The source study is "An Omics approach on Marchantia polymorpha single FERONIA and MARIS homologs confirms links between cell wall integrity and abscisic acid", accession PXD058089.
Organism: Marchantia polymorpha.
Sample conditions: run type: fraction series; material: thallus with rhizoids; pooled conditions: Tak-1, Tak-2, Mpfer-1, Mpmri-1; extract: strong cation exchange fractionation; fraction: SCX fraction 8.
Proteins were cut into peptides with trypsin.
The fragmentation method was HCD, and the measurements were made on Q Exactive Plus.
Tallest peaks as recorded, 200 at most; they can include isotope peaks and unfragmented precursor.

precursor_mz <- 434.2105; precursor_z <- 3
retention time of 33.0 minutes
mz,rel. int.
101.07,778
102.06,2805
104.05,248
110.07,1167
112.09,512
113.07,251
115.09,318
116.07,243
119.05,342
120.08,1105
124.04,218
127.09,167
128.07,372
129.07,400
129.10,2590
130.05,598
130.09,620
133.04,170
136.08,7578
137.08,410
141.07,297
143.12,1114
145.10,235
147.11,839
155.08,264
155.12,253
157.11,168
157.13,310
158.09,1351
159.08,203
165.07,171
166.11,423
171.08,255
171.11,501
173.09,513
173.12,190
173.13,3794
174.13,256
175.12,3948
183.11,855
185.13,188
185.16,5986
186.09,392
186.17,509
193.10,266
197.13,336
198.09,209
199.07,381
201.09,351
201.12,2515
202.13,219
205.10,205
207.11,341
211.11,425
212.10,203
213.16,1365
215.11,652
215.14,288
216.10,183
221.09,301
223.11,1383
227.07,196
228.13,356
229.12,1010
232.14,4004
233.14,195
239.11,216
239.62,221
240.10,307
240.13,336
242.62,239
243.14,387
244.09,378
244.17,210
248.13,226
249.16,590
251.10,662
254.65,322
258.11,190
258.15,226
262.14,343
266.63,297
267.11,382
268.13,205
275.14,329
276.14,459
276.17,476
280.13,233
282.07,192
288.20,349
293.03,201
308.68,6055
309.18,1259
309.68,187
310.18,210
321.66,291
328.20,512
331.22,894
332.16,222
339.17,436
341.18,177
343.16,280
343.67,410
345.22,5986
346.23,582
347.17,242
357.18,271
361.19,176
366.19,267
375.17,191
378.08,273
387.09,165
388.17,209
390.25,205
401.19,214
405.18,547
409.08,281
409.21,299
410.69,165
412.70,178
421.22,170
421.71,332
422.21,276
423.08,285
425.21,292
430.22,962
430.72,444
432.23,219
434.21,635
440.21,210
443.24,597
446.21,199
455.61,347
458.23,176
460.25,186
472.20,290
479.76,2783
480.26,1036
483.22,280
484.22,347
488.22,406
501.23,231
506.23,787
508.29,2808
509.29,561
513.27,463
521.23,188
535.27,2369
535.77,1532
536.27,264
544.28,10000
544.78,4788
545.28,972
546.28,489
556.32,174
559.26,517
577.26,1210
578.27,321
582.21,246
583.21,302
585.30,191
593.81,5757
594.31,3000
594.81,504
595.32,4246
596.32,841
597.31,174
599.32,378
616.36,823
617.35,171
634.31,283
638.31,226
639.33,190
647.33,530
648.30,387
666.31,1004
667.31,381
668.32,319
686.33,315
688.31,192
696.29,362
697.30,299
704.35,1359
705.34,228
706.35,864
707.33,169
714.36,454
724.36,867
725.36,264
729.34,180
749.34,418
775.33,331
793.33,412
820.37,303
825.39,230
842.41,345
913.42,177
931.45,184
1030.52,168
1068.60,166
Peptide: M[Oxidation]KETAESYLGR [0.99]
Mods: oxidation on M1 | Chemical formula: C54H89N15O20S | Calculated mass: 1299.6129 Da | Precursor mass error: -2.5 ppm | Share of listed intensity explained: 30% | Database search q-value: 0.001 | Order not fixed by the main ion series: M1-E3
Ion assignments:
136.08  immonium Y
345.22  y3
595.32  y5
232.14  y2
175.12  y1
508.29  y4
102.06  immonium E
158.09  y1-NH3
577.26  b5
724.36  y6
706.35  y6-H2O
596.32  y5 isotope
506.23  b4
215.11  y2-NH3
434.21  parent³⁺
346.23  y3 isotope
509.29  y4 isotope
405.18  b3
559.26  b5-H2O
112.09  immonium R-NH3
328.20  y3-NH3
513.27  b5-CH4SO
793.33  b7
137.08  immonium Y isotope
488.22  b4-H2O
775.33  b7-H2O
254.65  y4²⁺
725.36  y6 isotope
104.05  immonium M
280.13  b5-H2O²⁺
440.21  y8-NH3²⁺
388.17  b7-H2O²⁺
233.14  y2 isotope
173.12  y3²⁺
729.34  b7-CH4SO
341.18  b3-CH4SO
707.33  y6-NH3
157.11  y1-H2O